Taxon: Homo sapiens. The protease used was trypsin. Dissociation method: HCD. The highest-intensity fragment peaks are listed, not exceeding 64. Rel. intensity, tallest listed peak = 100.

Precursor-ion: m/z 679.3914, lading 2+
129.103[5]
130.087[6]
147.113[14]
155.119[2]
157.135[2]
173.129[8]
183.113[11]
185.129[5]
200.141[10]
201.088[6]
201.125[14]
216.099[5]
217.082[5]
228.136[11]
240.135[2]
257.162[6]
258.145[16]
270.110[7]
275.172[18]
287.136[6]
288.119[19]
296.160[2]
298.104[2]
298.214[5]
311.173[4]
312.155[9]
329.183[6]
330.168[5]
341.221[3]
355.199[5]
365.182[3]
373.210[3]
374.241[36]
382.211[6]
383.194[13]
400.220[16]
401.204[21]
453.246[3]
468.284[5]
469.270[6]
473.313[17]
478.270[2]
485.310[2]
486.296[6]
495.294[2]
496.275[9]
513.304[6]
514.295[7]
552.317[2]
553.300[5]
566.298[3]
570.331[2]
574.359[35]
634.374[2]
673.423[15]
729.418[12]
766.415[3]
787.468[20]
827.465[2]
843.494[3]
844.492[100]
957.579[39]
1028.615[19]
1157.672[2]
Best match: LSQALGNVTVVQK with an M+1 precursor (55%); else LSQ[Deamidated]ALGNVTVVQK (35%)
Deamidation and a 13C precursor both add about 1 Da.
Organism: Homo sapiens
Annotated peaks, assuming the first: 147.113 is y1 | 275.172 is y2 | 374.241 is y3 | 473.313 is y4 | 574.359 is y5 | 673.423 is y6 | 787.468 is y7 | 844.492 is y8 | 957.579 is y9 | 1028.615 is y10 | 201.125 is b2 | 329.183 is b3 | 400.220 is b4 | 513.304 is b5 | 570.331 is b6 | 129.103 is y1-H2O | 130.087 is y1-NH3 | 257.162 is y2-H2O | 258.145 is y2-NH3 | 827.465 is y8-NH3 | 183.113 is b2-H2O | 311.173 is b3-H2O | 312.155 is b3-NH3 | 382.211 is b4-H2O | 383.194 is b4-NH3 | 495.294 is b5-H2O | 496.275 is b5-NH3 | 552.317 is b6-H2O | 553.300 is b6-NH3 | 766.415 is b8-NH3 | 173.129 is a2 | 485.310 is a5 | 157.135 is internal AL-CO | 185.129 is internal AL | 200.141 is internal VQ-CO | 216.099 is internal SQ | 228.136 is internal VQ | 287.136 is internal SQA